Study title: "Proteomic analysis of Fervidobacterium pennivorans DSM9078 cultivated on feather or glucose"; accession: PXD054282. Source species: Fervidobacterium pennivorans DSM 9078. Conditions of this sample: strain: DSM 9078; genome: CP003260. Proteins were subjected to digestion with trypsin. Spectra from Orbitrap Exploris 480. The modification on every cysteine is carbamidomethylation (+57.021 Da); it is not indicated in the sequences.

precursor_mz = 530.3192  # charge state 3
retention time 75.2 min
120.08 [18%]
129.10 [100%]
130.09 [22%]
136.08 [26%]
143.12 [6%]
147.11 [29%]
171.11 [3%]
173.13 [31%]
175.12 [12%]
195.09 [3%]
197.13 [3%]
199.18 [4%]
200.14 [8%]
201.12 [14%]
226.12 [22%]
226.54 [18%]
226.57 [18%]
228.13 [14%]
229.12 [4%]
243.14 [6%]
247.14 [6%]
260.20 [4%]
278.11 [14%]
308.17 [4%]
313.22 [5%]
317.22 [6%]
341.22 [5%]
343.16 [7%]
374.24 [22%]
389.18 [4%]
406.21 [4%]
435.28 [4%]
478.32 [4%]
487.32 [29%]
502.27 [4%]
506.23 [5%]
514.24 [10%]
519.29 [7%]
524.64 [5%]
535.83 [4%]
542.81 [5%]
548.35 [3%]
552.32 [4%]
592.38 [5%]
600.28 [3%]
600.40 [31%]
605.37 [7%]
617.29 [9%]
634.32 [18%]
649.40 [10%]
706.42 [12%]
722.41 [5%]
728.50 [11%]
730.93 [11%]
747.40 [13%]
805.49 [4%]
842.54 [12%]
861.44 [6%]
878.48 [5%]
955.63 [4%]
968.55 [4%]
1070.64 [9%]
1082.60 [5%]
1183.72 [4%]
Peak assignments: 147.11 y1 +K | 260.20 y2 +L | 317.22 y3 +G | 374.24 y4 +G | 487.32 y5 +L | 600.40 y6 +L | 728.50 y7 +K | 842.54 y8 +N | 955.63 y9 +I | 478.32 y9++ | 1070.64 y10 +D | 535.83 y10++ | 1183.72 y11 +L | 592.38 y11++ | 649.40 y12++ +N | 730.93 y13++ +Y | 406.21 b3 +KYN | 519.29 b4 +L | 634.32 b5 +D | 747.40 b6 +I | 861.44 b7 +N | 129.10 y1-H2O | 130.09 y1-NH3 | 722.41 y13-NH3++ | 389.18 b3-NH3 | 502.27 b4-NH3 | 617.29 b5-NH3 | 542.81 b9-H2O++ | 524.64 p-NH3+++ | 143.12 LG-CO internal | 171.11 LG internal | 200.14 NL-CO internal | 201.12 LD-CO internal | 228.13 NL internal | 229.12 LD internal | 243.14 NK internal | 278.11 YN internal | 341.22 LLGG internal | 343.16 NLD internal | 506.23 YNLD internal | 136.08 Y immonium
Ranking:
#1 KYNLDINKLLGGLK - 99%
PTMs: none
Monoisotopic mass: 1587.9348 Da
Mass error: +0.6 ppm
Intensity explained: 71%
Bonds covered: 13 of 13
Organism: Fervidobacterium pennivorans
Stretches of unproven order: none